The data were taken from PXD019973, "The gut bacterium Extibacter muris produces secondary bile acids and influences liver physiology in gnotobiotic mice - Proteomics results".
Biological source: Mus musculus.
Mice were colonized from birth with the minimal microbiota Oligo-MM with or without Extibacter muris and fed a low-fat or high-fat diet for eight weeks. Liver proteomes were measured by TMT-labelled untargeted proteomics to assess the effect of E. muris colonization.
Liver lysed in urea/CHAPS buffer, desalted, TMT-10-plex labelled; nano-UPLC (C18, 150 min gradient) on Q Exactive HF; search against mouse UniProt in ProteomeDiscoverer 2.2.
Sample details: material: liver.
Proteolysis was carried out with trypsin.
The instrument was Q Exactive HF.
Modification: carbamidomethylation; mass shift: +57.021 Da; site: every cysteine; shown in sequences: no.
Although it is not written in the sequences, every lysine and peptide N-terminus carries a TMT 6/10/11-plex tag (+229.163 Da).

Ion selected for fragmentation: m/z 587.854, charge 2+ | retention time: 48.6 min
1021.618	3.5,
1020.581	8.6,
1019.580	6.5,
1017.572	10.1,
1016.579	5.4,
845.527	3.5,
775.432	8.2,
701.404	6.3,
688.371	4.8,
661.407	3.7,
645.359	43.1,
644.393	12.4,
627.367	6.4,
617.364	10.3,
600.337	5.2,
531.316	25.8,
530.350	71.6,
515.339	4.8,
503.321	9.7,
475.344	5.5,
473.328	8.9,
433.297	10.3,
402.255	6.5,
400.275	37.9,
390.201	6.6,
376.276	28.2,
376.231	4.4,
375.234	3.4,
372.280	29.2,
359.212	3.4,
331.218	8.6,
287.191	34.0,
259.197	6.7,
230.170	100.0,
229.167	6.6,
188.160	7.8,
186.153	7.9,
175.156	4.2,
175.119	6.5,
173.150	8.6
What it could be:
- GLMNPGK | 99%
Share of listed intensity explained: 74%; Bonds covered: 6 of 6; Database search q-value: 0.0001; Organism: Mus musculus; Precursor neutral mass: 1173.693 Da; Residues whose order the peaks leave open: none
Interpreted peaks: 230.170 tag ion, 530.350 y_3, 645.359 b_4, 400.275 b_2, 287.191 b_1, 372.280 a_2, 376.276 y_1, 531.316 b_3, 644.393 y_4, 433.297 y_2, 617.364 a_4, 503.321 a_3, 775.432 y_5, 259.197 a_1, 627.367 y_4-NH3